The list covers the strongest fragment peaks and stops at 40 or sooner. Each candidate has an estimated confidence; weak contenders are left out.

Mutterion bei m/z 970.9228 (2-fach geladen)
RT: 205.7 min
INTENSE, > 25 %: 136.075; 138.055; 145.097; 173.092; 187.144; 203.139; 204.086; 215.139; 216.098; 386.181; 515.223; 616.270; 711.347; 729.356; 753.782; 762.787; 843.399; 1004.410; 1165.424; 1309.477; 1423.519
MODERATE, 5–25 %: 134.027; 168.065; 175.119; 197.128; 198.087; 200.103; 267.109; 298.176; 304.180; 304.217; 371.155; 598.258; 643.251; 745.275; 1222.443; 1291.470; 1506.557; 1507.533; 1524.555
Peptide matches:
1) TFHETLNC(cm)C(cm)GSNTLTAL, very strong, 99%
Chemical formula: C80H125N21O31S2 | Calculated monoisotopic mass: 1939.8292 Da | Explained intensity: 76% | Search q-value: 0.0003 | Organism: Callithrix jacchus | Measured neutral mass: 1939.831 Da
Fragment matches: 145.097 -> int. TA-CO | 173.092 -> int. TA | 187.144 -> int. TL-CO | 197.128 -> int. TL-H2O | 198.087 -> int. NT-H2O | 203.139 -> y2 | 215.139 -> int. TL | 216.098 -> int. NT | 267.109 -> int. HE | 386.181 -> b3 | 515.223 -> b4 | 598.258 -> b5-H2O | 616.270 -> b5 | 711.347 -> b6-H2O | 729.356 -> b6 | 753.782 -> b13-H2O^2+ | 762.787 -> b13^2+ | 843.399 -> b7 | 1004.410 -> b8 | 1165.424 -> b9 | 1222.443 -> b10 | 1291.470 -> b11-H2O | 1309.477 -> b11 | 1423.519 -> b12 | 1506.557 -> b13-H2O | 1507.533 -> b13-NH3 | 1524.555 -> b13

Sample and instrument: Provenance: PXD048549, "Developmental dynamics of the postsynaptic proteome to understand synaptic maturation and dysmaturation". The study's record names Callithrix jacchus and Mus musculus. The sample: health: normal; time: adult; extract: postsynaptic density fraction. Proteolysis: trypsin. Instrument: Q Exactive HF-X, HCD.